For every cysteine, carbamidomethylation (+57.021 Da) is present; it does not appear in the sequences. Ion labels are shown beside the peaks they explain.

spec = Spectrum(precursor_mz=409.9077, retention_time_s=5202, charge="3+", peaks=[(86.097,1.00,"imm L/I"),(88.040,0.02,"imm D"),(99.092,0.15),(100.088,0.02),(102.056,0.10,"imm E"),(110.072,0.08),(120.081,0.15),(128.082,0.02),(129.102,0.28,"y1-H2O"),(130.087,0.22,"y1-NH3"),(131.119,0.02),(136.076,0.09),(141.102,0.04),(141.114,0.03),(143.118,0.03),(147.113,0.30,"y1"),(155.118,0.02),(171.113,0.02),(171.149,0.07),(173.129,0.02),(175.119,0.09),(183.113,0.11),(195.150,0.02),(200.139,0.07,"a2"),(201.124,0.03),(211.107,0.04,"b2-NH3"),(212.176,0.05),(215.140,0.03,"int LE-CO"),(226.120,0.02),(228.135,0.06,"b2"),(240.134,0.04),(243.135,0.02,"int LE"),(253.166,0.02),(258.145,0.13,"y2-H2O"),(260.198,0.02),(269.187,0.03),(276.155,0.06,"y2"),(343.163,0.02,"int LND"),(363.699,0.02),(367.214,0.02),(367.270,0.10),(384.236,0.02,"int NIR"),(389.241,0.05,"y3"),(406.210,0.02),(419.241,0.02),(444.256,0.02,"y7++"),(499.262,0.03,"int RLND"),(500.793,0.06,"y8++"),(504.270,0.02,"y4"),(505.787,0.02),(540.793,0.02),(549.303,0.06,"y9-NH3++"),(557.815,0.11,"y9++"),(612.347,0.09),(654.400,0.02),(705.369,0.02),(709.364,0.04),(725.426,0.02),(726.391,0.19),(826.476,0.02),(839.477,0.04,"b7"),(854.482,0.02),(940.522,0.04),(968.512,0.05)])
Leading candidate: LNIRLNDLEK
Match confidence: confident
Modifications: none
Elemental formula: C53H94N16O17
Bond coverage: 7 of 9
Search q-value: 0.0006
Taxon: Caenorhabditis elegans
Precursor neutral mass: 1226.701 Da
Order not shown by the fragments: R4-N6

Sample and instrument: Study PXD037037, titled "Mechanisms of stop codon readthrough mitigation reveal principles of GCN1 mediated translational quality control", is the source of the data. The study's record names Caenorhabditis elegans and Homo sapiens. Digestion was done with trypsin. Spectra from Q Exactive HF, fragmentation method HCD.